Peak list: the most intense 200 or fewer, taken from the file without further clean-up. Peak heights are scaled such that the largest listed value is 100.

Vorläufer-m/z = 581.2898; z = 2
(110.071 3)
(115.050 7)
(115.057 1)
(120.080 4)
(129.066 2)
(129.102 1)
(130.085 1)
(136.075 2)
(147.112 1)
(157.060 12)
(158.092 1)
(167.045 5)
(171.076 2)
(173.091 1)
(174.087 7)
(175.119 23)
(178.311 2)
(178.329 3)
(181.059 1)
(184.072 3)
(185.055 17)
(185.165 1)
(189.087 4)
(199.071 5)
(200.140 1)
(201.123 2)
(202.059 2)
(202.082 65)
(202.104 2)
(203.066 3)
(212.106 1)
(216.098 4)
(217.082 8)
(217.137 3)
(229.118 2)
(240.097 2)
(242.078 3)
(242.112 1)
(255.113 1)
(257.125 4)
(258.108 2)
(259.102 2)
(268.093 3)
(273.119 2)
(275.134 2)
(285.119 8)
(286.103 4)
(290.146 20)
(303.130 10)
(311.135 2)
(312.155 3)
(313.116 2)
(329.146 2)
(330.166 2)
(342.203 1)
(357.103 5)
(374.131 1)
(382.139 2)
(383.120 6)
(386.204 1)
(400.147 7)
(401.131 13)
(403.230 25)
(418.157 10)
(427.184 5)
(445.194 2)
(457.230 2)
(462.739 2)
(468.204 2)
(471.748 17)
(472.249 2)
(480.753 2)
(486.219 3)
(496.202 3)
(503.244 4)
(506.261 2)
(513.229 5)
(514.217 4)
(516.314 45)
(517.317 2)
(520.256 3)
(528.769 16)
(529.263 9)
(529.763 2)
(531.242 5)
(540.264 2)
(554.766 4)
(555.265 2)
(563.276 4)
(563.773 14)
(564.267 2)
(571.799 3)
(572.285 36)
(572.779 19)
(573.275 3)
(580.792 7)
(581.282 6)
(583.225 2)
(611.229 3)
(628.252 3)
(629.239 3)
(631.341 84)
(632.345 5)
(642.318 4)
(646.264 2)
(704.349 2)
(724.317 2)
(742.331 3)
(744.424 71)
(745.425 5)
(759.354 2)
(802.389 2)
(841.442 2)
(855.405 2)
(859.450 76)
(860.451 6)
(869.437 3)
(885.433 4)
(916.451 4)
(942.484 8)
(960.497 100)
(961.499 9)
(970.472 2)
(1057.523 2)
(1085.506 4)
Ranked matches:
* SNTDLDLIDR 99%
Modified residues: none
Elemental formula: C47H80N14O20
Theoretical neutral mass: 1160.5673 Da
Precursor error: -2.0 ppm
Share of listed intensity explained: 80%
Cleavages seen: 8 of 9
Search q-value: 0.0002
Explained peaks:
m/z 960.497: y8
m/z 631.341: y5
m/z 859.450: y7
m/z 744.424: y6
m/z 202.082: b2
m/z 516.314: y4
m/z 572.285: parent-H2O^2
m/z 403.230: y3
m/z 175.119: y1
m/z 290.146: y2
m/z 572.779: parent-NH3^2
m/z 471.748: y8-H2O^2
m/z 185.055: b2-NH3
m/z 528.769: y9-H2O^2
m/z 401.131: b4-NH3
m/z 418.157: b4
m/z 303.130: b3
m/z 529.263: y9-NH3^2
m/z 961.499: y8 iso1
m/z 285.119: b3-H2O
m/z 942.484: y8-H2O
m/z 217.082: internal TD
m/z 400.147: b4-H2O
m/z 174.087: a2
m/z 860.451: y7 iso1
m/z 632.345: y5 iso1
m/z 199.071: internal TD-H2O
m/z 513.229: b5-H2O
m/z 745.425: y6 iso1
m/z 531.242: b5
m/z 514.217: b5-NH3
m/z 286.103: b3-NH3
m/z 503.244: a5
m/z 216.098: internal NT
m/z 189.087: internal TD-CO
m/z 312.155: internal TDL-H2O
m/z 628.252: b6-H2O
m/z 629.239: b6-NH3
m/z 742.331: b7-NH3
m/z 184.072: b2-H2O
m/z 229.118: internal DL
m/z 275.134: a3
m/z 201.123: internal DL-CO
m/z 480.753: y8^2
m/z 646.264: b6
m/z 330.166: internal TDL
m/z 273.119: y2-NH3
m/z 1057.523: y9-NH3
m/z 517.317: y4 iso1
m/z 841.442: y7-H2O
m/z 445.194: internal TDLD
m/z 457.230: internal DLDL
m/z 472.249: y8-H2O^2 iso1
m/z 759.354: b7
m/z 855.405: b8-NH3
m/z 529.763: y9-NH3^2 iso1
m/z 342.203: internal LDL
m/z 158.092: y1-NH3
m/z 386.204: y3-NH3

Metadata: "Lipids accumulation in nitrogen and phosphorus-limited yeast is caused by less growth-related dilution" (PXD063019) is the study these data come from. Species in the dataset: Yarrowia lipolytica and Rhodotorula toruloides. Proteolysis: trypsin. For these spectra the fragmentation method was HCD.